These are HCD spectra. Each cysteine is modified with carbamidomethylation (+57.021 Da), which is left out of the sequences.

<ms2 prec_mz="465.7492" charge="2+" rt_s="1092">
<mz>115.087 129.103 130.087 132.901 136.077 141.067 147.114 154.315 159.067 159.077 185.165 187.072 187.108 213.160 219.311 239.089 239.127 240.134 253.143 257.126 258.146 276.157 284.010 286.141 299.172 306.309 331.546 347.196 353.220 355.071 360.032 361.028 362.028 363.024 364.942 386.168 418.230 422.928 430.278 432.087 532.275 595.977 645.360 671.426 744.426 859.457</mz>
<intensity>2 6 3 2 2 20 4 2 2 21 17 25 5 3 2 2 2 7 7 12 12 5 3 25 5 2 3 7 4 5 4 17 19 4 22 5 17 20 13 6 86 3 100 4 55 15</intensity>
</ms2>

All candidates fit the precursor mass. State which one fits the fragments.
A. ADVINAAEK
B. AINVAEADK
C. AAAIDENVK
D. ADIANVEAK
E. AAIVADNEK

Choose A, ADVINAAEK.

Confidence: 99%
Marked peaks:
mz,ion
147.114,y1
276.157,y2
347.196,y3
418.230,y4
532.275,y5
645.360,y6
744.426,y7
859.457,y8
187.072,b2
286.141,b3
129.103,y1-H2O
130.087,y1-NH3
159.077,a2
258.146,a3
185.165,int VI-CO
213.160,int VI
257.126,int NAA
299.172,int INA
386.168,int NAAE